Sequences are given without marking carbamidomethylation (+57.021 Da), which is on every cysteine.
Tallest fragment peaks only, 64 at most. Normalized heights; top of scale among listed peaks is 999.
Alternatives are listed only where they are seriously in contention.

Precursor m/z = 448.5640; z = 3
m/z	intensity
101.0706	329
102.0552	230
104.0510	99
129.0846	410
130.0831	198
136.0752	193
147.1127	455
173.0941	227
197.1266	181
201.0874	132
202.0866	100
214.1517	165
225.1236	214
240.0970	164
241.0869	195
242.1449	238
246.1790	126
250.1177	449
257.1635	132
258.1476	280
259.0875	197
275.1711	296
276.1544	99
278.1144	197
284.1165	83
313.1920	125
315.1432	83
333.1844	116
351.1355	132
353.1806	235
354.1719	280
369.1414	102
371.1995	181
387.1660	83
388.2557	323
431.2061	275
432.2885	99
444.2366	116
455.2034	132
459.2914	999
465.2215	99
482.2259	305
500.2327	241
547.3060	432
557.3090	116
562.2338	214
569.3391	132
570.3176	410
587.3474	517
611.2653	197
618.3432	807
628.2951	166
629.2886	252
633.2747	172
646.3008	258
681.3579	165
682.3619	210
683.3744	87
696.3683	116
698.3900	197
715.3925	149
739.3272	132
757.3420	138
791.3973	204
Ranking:
1. QLEEEQQALQK (confidence 0.99)
Mods: none
Mass error: -2.0 ppm
Bond coverage: 8 of 10
From protein: Tropomyosin beta chain (TPM2, P07951)
Residues: 38-48
Species: Homo sapiens
Observed mass: 1342.670 Da
Order not shown by the fragments: Q1-E3
Ion assignments:
101.07 a1
102.06 E immonium
147.11 y1
214.15 a2
225.12 b2-NH3
258.15 y2-NH3
275.17 y2
353.18 b3-H2O
354.17 b3-NH3
371.20 b3
388.26 y3
459.29 y4
482.23 b4-H2O
500.23 b4
570.32 y5-NH3
587.35 y5
611.27 b5-H2O
629.29 b5
698.39 y6-NH3
739.33 b6-H2O
757.34 b6

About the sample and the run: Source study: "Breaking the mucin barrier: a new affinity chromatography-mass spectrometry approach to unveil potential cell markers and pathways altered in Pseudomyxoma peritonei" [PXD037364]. The study's record names Homo sapiens and Trypanosoma cruzi cruzi. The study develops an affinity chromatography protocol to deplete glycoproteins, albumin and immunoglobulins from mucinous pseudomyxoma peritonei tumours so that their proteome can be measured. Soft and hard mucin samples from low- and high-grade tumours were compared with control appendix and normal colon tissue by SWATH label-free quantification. Protease: trypsin. For these measurements the instrument was TripleTOF 6600.